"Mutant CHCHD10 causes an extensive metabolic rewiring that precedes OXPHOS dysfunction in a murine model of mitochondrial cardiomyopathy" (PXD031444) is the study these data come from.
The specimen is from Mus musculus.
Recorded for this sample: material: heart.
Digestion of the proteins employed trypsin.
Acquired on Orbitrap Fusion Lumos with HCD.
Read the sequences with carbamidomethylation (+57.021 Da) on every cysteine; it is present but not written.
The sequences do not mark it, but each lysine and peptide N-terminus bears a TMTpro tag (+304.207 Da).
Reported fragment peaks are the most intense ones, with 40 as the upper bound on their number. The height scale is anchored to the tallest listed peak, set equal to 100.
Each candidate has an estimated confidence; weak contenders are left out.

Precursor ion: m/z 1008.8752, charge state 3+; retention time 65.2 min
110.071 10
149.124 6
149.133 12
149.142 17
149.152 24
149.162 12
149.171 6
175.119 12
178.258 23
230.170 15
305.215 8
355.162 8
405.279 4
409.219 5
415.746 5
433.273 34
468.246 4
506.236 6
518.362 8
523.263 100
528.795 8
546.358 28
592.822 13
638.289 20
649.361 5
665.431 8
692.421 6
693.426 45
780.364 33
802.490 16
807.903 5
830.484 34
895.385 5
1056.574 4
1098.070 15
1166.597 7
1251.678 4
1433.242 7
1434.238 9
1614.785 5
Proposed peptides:
#1 QLFHPEQLITGKEDAAN[Deamidated]NYAR - almost certain, 99%
Modifications: deamidation on N17; Molecular formula: C122[13C]14H212N32[15N]4O41; Calculated mass: 3023.5962 Da; Precursor error: +2.5 ppm; Matched intensity: 76%; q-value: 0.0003; Neutral mass: 3023.604 Da; Order not shown by the fragments: P5-E6, T10-E13, Y19-A20
Peaks accounted for:
mz,ion
523.263,y4
693.426,b3
433.273,b1
830.484,b4
780.364,y7
546.358,b2
638.289,y5
802.490,a4
1098.070,y17++
592.822,b7++
175.119,y1
110.071,Imm-H
518.362,a2
305.215,cleaved tag
355.162,internal PEQ
665.431,a3
528.795,b6++
1166.597,y18++
506.236,y4-NH3
415.746,b4++
649.361,b8++
895.385,y8
807.903,y12++
409.219,y3
405.279,a1
1251.678,b17++
1056.574,b6
468.246,internal PEQL